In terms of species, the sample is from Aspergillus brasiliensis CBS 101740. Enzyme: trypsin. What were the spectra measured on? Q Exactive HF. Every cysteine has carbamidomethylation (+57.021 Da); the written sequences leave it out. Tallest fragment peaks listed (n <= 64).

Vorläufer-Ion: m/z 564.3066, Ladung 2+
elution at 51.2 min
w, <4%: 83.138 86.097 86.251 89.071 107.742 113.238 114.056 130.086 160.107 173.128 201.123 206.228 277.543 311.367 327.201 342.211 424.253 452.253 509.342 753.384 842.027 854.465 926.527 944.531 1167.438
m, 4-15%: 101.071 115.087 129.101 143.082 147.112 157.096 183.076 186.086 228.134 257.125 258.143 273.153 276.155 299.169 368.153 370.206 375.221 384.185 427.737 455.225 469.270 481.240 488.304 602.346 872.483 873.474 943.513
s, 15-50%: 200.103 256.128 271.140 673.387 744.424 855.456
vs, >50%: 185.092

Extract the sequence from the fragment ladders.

Charge 2+ and m/z 564.3066 put the neutral mass of the precursor at 1126.599 Da.

Starting from water plus a proton (19.018), the y series reads from the C-terminus:
y1 147.112: +128.094 = K
y2 276.155: +129.043 = E
y3 375.221: +99.066 = V
y4 488.304: +113.083 = L/I
y5 602.346: +114.042 = N
y6 673.387: +71.041 = A
y7 744.424: +71.037 = A
y8 872.483: +128.059 = Q
y9 943.513: +71.030 = A
MH+ - last y ion: 184.09 = a gap (could be P + S, in either order)

Here is the b series, read from the N-terminus and starting from a proton (1.007):
b1 114.056: +113.049 = A with the terminal +42.01
b2 185.092: +71.036 = A
b3 256.128: +71.036 = A
b4 384.185: +128.057 = Q
b5 455.225: +71.040 = A
b ion 753.384: +298.159 = an unassigned stretch
Going from the last b ion to the whole peptide (MH+ minus water): 356.21 = an unassigned stretch

Matched peptide: (ac)-AAAQAANLVEK. Calculated mass: 1126.598 Da. Telling L from I takes more than these masses.

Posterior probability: 99%
Marked peaks:
86.097: immonium L/I
101.071: immonium Q
114.056: b1
115.087: internal-AA-CO
129.101: y1-H2O
130.086: y1-NH3
143.082: internal-AA
147.112: y1
157.096: a2
185.092: b2
186.086: internal-AN
200.103: internal-AQ
228.134: a3
256.128: b3
257.125: internal-AAN
258.143: y2-H2O
271.140: internal-AAQ
276.155: y2
299.169: internal-ANL
327.201: internal-NLV
370.206: internal-AANL
375.221: y3
384.185: b4
427.737: y8-H2O^2+
455.225: b5
488.304: y4
602.346: y5
673.387: y6
744.424: y7
753.384: b8
854.465: y8-H2O
855.456: y8-NH3
872.483: y8
943.513: y9